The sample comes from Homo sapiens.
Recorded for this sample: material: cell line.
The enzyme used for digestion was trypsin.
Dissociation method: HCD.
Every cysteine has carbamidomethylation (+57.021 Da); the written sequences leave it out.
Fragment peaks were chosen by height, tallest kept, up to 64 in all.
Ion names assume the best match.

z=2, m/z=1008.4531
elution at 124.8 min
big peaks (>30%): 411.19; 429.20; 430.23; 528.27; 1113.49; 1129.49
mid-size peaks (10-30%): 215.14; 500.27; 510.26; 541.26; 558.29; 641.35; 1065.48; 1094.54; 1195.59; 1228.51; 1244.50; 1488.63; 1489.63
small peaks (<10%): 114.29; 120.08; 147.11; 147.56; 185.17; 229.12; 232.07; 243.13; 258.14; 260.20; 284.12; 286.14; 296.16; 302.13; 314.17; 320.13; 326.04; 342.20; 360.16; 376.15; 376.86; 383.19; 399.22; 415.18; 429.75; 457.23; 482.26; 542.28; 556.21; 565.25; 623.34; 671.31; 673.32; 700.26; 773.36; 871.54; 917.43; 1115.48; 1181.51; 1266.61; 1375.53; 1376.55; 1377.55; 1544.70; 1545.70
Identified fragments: y1 +K (147.11), y4 +PGE (430.23), y5 +Q (558.29), y6 +D (673.32), y10 (1113.49), y11 +D (1228.51), y12 +M[+15.9949] (1375.53), y13 +L (1488.63), b2 +EL (243.13), b3 +A (314.17), b4 +D (429.20), b5 +V (528.27), b6 +L (641.35), y2-H2O (258.14), y5-NH3 (541.26), b3-H2O (296.16), b4-H2O (411.19), b5-H2O (510.26), b6-H2O (623.34), a2 (215.14), a5 (500.27), PGE internal (284.12), ADV internal (286.14), LM[+15.9949]D internal (376.15), LADV internal (399.22), PPMDD internal (556.21), y13+i (1489.63)
Candidate peptides:
1. ELADVLM[+15.9949]DPPMDDQPGEK: 0.80
2. ELADVLMDPPM[+15.9949]DDQPGEK: 0.20
From protein: Rab GTPase-activating protein 1 (RABGAP1, Q9Y3P9)
Location: 63-80
Taxon: Homo sapiens
Observed mass: 2014.892 Da